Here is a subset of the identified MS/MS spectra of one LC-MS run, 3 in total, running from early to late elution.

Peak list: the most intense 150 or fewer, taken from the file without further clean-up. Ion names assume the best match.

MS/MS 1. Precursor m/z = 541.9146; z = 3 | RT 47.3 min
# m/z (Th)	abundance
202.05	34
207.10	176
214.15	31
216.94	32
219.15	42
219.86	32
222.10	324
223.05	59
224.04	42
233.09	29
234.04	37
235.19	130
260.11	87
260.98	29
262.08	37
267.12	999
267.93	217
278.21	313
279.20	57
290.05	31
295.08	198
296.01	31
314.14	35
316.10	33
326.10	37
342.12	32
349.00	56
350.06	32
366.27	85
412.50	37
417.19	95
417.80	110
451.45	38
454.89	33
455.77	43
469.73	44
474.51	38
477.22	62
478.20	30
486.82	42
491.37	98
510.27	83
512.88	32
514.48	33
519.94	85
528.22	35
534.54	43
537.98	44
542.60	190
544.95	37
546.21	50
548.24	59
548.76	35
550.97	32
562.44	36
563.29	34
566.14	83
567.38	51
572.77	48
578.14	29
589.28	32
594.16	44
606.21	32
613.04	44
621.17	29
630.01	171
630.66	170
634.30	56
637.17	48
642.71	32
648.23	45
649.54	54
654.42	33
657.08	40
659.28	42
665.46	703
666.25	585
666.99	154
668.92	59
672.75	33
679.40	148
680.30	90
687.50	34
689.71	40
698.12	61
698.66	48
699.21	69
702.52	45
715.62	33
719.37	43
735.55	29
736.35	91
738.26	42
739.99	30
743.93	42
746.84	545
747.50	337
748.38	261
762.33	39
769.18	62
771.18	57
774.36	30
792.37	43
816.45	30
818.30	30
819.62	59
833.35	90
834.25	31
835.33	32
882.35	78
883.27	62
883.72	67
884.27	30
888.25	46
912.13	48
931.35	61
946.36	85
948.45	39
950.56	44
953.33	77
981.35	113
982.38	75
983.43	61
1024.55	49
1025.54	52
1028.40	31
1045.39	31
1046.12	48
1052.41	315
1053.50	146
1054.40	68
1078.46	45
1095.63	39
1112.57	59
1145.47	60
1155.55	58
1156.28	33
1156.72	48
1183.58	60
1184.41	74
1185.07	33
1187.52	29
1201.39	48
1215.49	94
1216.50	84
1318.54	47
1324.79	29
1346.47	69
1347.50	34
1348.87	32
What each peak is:
- 278.21: y2
- 833.35: y7
- 417.19: y7^2
- 948.45: y8
- 630.01: y10^2
- 665.46: y11^2
- 746.84: y12^2
- 295.08: b2
- 366.27: b3
- 260.11: y2-18
- 267.12: a2
- 834.25: y7+i
Matches:
#1 MYAYFDRDNVAMK, 99%

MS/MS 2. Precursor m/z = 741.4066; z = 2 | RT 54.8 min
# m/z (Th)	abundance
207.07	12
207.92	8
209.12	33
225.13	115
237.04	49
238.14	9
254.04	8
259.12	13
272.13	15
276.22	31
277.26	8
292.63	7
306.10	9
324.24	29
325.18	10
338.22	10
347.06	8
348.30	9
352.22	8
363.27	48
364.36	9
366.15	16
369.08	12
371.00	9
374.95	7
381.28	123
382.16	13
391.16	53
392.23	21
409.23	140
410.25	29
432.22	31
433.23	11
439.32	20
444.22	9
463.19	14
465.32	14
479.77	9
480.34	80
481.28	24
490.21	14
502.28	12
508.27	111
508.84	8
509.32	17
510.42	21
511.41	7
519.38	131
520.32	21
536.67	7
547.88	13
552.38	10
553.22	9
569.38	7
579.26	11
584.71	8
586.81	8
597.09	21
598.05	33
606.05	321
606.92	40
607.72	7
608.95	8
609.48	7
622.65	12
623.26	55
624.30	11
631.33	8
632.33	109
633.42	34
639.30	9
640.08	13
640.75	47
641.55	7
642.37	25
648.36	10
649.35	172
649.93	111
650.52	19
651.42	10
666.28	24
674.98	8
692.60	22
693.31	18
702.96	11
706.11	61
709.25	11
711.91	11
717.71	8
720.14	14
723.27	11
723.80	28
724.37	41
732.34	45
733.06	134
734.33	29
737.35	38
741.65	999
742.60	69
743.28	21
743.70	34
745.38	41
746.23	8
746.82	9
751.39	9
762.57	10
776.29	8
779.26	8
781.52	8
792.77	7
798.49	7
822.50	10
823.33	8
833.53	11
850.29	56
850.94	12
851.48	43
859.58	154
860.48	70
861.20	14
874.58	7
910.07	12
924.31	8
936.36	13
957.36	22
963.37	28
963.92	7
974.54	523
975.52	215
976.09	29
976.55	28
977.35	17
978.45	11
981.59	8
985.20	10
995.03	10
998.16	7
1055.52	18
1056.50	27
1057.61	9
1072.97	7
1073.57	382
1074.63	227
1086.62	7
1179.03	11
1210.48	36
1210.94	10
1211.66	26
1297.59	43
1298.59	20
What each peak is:
- 276.22: y2
- 432.22: y4
- 519.38: y5
- 632.33: y6
- 745.38: y7
- 859.58: y8
- 974.54: y9
- 1073.57: y10
- 606.05: y11^2
- 1297.59: y12
- 649.35: y12^2
- 706.11: y13^2
- 272.13: b3
- 409.23: b4
- 508.27: b5
- 623.26: b6
- 737.35: b7
- 850.29: b8
- 259.12: y2-17
- 502.28: y5-17
- 1055.52: y10-18
- 1056.50: y10-17
- 391.16: b4-18
- 490.21: b5-18
- 381.28: a4
- 480.34: a5
- 732.34: precursor-18^2
- 410.25: b4+i
- 433.23: y4+i
- 520.32: y5+i
- 624.30: b6+i
- 633.42: y6+i
- 746.23: y7+i
- 860.48: y8+i
- 975.52: y9+i
- 1057.61: y10-17+i
- 1074.63: y10+i
- 1298.59: y12+i
Matches:
#1 ALSHVDNLISGVTR, 99%

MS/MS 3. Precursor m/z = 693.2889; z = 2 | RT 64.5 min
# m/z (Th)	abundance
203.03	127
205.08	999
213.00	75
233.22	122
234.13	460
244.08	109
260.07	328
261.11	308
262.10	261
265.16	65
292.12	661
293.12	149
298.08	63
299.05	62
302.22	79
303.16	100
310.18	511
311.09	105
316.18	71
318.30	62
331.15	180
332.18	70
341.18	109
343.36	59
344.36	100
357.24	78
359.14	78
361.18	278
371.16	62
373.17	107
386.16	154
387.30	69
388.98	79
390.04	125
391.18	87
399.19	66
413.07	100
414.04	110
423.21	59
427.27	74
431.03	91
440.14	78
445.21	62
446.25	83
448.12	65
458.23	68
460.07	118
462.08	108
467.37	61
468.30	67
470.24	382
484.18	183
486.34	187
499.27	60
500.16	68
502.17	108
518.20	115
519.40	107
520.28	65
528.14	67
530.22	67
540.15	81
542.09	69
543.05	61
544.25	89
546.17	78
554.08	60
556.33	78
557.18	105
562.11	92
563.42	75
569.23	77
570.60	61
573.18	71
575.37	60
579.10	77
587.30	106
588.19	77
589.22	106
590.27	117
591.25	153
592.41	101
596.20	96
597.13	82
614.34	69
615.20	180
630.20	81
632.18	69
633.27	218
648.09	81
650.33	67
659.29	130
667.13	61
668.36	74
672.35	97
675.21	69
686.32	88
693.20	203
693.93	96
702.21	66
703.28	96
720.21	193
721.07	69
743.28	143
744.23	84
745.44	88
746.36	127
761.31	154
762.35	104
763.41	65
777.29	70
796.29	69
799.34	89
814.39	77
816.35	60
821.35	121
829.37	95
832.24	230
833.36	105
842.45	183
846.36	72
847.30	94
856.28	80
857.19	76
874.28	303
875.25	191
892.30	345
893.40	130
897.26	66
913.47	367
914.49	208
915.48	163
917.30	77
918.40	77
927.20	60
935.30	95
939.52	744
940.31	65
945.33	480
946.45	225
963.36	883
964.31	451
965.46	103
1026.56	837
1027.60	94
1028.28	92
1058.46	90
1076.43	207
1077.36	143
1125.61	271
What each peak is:
- 310.18: y3
- 423.21: y4
- 203.03: b2
- 260.07: b3
- 331.15: b4
- 462.08: b5
- 591.25: b6
- 720.21: b7
- 892.30: b9
- 963.36: b10
- 1076.43: b11
- 292.12: y3-18
- 573.18: b6-18
- 702.21: b7-18
- 874.28: b9-18
- 945.33: b10-18
- 1058.46: b11-18
- 303.16: a4
- 721.07: b7+i
- 875.25: b9-18+i
- 893.40: b9+i
- 946.45: b10-18+i
- 964.31: b10+i
- 1077.36: b11+i
Matches:
#1 AMGAMEEGDAIFGS, 99%

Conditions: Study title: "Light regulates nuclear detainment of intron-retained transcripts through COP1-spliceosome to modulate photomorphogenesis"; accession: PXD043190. The specimen is from Arabidopsis thaliana. Experimental condition: genotype: DCS6 overexpression (YFP tag); treatment: immunoprecipitation bait DCS6 (YFP tag). Digestion: trypsin. Which instrument and fragmentation? Orbitrap Fusion and HCD. Fragment tolerance: 0.5 m/z.